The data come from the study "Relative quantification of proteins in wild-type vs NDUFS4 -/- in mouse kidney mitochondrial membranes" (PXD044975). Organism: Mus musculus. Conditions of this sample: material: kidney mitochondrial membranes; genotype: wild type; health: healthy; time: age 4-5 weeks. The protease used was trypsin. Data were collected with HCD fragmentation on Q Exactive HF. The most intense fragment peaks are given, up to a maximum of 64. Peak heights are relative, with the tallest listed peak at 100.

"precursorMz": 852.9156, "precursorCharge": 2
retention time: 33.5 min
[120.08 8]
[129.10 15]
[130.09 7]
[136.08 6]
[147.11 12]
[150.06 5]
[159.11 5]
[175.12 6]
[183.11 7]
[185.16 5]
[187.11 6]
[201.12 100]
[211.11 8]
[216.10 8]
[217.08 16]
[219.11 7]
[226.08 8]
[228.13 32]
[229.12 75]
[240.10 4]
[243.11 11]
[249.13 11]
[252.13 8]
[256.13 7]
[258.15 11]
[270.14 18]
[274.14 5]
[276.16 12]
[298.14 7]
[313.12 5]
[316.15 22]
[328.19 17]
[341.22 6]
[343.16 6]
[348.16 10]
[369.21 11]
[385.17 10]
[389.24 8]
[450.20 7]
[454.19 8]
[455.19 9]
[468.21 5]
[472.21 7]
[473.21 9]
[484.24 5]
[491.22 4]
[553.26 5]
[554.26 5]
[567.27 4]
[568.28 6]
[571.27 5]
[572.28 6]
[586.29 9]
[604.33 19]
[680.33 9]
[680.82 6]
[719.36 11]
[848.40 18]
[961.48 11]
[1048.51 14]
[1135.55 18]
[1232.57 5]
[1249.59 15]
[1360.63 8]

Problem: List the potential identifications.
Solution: DIVQNSSLEDSQIEK
Assignment confidence: almost certain
Next best: nothing close

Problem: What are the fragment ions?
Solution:
y1+	147.11
y2+	276.16
y3+	389.24
y5+	604.33
y6+	719.36
y7+	848.40
y8+	961.48
y9+	1048.51
y10+	1135.55
y10++	568.28
y11+	1249.59
b2+	229.12
b3+	328.19
y1-H2O+	129.10
y1-NH3+	130.09
y2-H2O+	258.15
y11-NH3+	1232.57
y12-NH3+	1360.63
y12-H2O++	680.33
y12-NH3++	680.82
b2-H2O+	211.11
b5-NH3+	553.26
a2+	201.12
int. SQ	216.10
int. VQ	228.13
int. QN	243.11
int. IVQ	341.22

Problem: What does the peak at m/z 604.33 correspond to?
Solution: m/z 604.33 represents y5+, namely the last 5 residues (SQIEK), charge 1+.

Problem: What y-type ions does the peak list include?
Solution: y1, y2, y3, y5, y6, y7, y8, y9, y10 and y11.

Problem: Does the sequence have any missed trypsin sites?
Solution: It has none.

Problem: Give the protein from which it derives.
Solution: Cytochrome b-c1 complex subunit 1, mitochondrial (Uqcrc1, Q9CZ13), residues 149 to 163.